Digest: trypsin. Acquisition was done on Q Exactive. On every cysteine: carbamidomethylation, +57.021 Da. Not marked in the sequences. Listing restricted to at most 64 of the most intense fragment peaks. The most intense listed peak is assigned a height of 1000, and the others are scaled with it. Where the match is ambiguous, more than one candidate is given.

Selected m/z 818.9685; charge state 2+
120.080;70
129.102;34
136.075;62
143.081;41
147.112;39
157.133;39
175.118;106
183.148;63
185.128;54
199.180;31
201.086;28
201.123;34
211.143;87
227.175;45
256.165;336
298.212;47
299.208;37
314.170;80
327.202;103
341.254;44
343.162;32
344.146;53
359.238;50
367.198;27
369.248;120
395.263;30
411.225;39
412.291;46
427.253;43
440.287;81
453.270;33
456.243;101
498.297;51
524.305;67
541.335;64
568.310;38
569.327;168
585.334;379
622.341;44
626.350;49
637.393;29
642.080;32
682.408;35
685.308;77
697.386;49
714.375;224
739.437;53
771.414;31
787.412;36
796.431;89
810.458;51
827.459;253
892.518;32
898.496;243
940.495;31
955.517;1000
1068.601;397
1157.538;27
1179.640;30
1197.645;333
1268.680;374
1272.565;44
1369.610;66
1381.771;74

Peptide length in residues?
16 amino acid residues.

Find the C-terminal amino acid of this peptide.
R, that is, arginine.

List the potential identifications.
{"AALLAELGALEPEALR": "very strong, 99%"}

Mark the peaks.
b(2) (143.081) | internal AL-CO (157.133) | y(1) (175.118) | internal AL (185.128) | internal LL-CO (199.180) | internal AE (201.086) | internal LL (227.175) | b(3) (256.165) | internal ALL (298.212) | internal LAE (314.170) | a(4) (341.254) | y(3) (359.238) | b(4) (369.248) | internal ALEP (411.225) | a(5) (412.291) | internal LLAE (427.253) | b(5) (440.287) | a(6) (541.335) | y(5)-NH3 (568.310) | b(6) (569.327) | y(5) (585.334) | b(7) (682.408) | y(6) (714.375) | b(8) (739.437) | y(7) (827.459) | y(8) (898.496) | y(9) (955.517) | y(10) (1068.601) | y(11)-H2O (1179.640) | y(11) (1197.645) | y(12) (1268.680) | y(13) (1381.771)

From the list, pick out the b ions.
b2, b3, b4, b5, b6, b7 and b8.

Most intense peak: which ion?
The ion y(9) accounts for m/z 955.517: the last 9 residues (GALEPEALR), charge 1+.

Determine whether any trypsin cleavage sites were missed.
There are none.

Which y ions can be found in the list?
y1, y3, y5, y6, y7, y8, y9, y10, y11, y12 and y13.